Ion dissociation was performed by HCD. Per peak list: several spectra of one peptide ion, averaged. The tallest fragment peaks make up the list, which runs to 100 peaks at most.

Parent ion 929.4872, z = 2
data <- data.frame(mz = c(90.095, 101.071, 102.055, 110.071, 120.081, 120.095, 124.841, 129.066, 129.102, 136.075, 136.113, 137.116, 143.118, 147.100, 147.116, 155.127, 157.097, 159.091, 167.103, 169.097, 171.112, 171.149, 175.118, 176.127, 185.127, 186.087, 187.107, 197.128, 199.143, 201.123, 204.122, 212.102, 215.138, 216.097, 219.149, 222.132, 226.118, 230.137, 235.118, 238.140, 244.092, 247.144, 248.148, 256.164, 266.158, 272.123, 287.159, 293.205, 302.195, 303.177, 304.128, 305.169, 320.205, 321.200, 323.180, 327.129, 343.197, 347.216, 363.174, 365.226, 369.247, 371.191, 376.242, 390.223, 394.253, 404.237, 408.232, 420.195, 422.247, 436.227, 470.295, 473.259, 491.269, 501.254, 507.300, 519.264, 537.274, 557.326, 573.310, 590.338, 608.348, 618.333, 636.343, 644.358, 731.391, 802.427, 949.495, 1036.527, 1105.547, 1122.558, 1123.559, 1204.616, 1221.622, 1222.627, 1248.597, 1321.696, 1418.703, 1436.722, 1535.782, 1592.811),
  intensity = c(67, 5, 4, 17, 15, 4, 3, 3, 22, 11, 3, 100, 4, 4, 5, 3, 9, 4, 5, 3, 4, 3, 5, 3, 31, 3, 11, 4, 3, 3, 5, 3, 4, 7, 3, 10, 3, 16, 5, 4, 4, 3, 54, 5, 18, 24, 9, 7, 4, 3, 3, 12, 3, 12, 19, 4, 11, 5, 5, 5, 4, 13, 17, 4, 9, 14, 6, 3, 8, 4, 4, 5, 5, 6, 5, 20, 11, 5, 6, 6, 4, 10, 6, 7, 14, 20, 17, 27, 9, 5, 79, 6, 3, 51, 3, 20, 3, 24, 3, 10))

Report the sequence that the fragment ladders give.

Precursor neutral mass is 1856.960 Da (m/z 929.4872, charge state 2+).

Start at 19.018 (water plus a proton) and follow the y series from the C-terminus:
y1 185.127: +166.109 = R(+10.01)
y2 256.164: +71.037 = A
y3 369.247: +113.083 = L/I
y4 470.295: +101.048 = T
y5 557.326: +87.031 = S
y6 644.358: +87.032 = S
y7 731.391: +87.033 = S
y8 802.427: +71.036 = A
y9 949.495: +147.068 = F
y10 1036.527: +87.032 = S
y11 1123.559: +87.032 = S
y12 1222.627: +99.068 = V
y13 1321.696: +99.069 = V
y14 1436.722: +115.026 = D
y15 1535.782: +99.060 = V
y16 1592.811: +57.029 = G
Spacing between the final y ion and MH+: 265.16 = a gap that fits H + K (order open)

b fragments, read from the N-terminus, starting with one proton (1.007):
b2 266.158: +265.151 = a gap that fits H + K (order open)
b3 323.180: +57.022 = G
b4 422.247: +99.067 = V
b5 537.274: +115.027 = D
b6 636.343: +99.069 = V

Sequence with mass gaps: [265.151 Da]GVDVVSSFASSSTLAR[+10.0083]. Leu and Ile weigh the same, so both are written L.

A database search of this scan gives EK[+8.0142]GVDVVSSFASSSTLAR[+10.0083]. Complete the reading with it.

265.151 Da is EK[+8.0142], whose residues add up to 265.152.
Whole peptide: calculated 1856.960 Da, measured 1856.960.

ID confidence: 99%
Peaks accounted for: y11 1123.559, b2-18 248.148, y12 1222.627, y1 185.127, y10 1036.527, int GVD 272.123, y14 1436.722, int GV-28 129.102, b5-18 519.264, y8 802.427, y13 1321.696, b3 323.180, b2 266.158, y9 949.495, F immonium 120.081, y7 731.391, b4-18 404.237, int GVDV 371.191, b3-18 305.169, int VS 187.107, b5 537.274, b6-18 618.333, y16 1592.811, int GV 157.097, a4 394.253, y11-18 1105.547, b4 422.247, y6 644.358, int K[+8.0142]GV 293.205, int K[+8.0142]GVD 408.232, y12-18 1204.616, b6 636.343, y2 256.164, y5 557.326, a6 608.348, y3 369.247, a1 102.055, y4 470.295, int TL 215.138, int TL-18 197.128, int VS-18 169.097, int VV-28 171.149, y14-18 1418.703, y15 1535.782, int VV 199.143